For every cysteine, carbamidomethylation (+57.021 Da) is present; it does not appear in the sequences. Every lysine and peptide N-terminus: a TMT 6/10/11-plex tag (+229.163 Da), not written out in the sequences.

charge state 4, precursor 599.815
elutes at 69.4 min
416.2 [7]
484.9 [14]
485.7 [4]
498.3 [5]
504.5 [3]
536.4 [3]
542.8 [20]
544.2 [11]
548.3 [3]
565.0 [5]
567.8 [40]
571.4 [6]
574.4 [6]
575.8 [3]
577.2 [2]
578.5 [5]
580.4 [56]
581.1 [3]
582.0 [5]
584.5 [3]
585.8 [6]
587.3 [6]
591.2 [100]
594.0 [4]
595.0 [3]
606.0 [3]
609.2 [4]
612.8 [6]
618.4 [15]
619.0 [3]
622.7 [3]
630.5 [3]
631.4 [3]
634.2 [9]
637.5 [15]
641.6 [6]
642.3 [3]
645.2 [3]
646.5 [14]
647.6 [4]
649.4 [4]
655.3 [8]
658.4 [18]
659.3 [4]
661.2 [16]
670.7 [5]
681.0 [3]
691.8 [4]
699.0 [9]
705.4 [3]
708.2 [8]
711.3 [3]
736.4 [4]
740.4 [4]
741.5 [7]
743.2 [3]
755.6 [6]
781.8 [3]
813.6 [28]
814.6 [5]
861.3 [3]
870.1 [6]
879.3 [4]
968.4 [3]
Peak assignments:
416.2 y3
544.2 y5
658.4 y6
813.6 b13++
580.4 b14+++
618.4 b15+++
637.5 b16+++
661.2 b17+++
699.0 b18+++
659.3 y6 iso1
Best match: VYIHHMSPTGGTDINGALQR
Est. probability: 0.80
Competing matches: another sequence or form [0.20]
Observed mass: 2395.231 Da

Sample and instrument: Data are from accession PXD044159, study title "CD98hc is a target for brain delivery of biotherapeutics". The material is from Homo sapiens. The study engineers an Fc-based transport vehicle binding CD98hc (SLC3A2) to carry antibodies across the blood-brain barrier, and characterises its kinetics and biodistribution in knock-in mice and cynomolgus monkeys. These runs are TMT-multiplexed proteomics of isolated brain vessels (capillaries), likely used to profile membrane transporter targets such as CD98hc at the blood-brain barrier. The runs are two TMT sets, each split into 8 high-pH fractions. Enzyme used for proteolysis: trypsin. Mass spectrometer: Orbitrap Fusion. Fragmentation method: CID. Low-resolution MS/MS; allow 0.5 m/z on fragment masses.